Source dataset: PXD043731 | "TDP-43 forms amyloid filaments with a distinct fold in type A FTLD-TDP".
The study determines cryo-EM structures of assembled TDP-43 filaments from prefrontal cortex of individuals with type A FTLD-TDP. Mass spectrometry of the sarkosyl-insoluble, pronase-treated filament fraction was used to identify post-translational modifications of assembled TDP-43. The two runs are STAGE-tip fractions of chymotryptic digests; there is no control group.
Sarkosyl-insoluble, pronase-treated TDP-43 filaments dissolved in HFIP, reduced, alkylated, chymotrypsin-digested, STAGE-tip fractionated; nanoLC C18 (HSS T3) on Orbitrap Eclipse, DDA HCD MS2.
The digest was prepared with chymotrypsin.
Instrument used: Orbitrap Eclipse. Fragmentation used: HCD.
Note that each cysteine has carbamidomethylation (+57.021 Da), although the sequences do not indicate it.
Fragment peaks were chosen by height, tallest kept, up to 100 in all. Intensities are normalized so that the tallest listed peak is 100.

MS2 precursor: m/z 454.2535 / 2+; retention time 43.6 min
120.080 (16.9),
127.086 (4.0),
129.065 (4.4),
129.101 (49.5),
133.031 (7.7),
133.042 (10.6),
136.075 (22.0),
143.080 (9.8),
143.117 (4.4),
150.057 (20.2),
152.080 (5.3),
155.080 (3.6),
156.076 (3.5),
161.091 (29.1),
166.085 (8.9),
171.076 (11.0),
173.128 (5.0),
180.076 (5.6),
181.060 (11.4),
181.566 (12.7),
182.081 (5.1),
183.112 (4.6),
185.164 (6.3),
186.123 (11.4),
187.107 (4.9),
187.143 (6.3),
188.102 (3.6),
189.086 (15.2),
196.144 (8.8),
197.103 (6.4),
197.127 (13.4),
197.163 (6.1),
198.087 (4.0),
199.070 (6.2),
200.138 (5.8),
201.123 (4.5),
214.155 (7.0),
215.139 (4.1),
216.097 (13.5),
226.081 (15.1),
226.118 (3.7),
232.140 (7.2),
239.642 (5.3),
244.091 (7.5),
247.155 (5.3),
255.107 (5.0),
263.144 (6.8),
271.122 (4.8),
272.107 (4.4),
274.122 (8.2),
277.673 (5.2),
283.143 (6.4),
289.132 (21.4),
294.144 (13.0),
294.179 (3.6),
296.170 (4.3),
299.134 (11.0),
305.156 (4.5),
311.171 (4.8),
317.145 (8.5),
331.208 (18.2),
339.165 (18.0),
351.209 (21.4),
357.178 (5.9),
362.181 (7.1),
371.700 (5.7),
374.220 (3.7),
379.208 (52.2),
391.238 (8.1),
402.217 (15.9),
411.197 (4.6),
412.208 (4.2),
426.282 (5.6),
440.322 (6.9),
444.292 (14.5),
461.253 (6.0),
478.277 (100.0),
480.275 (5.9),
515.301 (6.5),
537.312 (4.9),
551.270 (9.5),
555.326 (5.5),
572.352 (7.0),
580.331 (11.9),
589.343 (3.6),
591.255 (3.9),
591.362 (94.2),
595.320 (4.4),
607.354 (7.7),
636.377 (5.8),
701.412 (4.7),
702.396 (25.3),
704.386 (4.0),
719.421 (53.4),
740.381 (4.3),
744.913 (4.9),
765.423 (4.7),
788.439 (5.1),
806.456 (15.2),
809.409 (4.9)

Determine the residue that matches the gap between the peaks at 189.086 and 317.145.
That is a gap of 128.059, so it matches glutamine (Q) (residue mass 128.059).

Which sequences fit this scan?
#1 TSQIVGRF, confident, 99%

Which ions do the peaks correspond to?
* 478.277 = y4
* 591.362 = y5
* 719.421 = y6
* 379.208 = y3
* 161.091 = a2
* 702.396 = y6-NH3
* 120.080 = immonium F
* 189.086 = b2
* 806.456 = y7
* 216.097 = int(SQ)
* 299.134 = b3-H2O
* 171.076 = b2-H2O
* 166.085 = y1
* 317.145 = b3
* 362.181 = y3-NH3
* 461.253 = y4-NH3
* 426.282 = int(IVGR)
* 239.642 = y4++
* 788.439 = y7-H2O
* 198.087 = int(SQ-H2O)
* 188.102 = int(SQ-CO)

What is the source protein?
COP9 signalosome complex subunit 3 (COPS3, Q9UNS2), residues 245 to 252.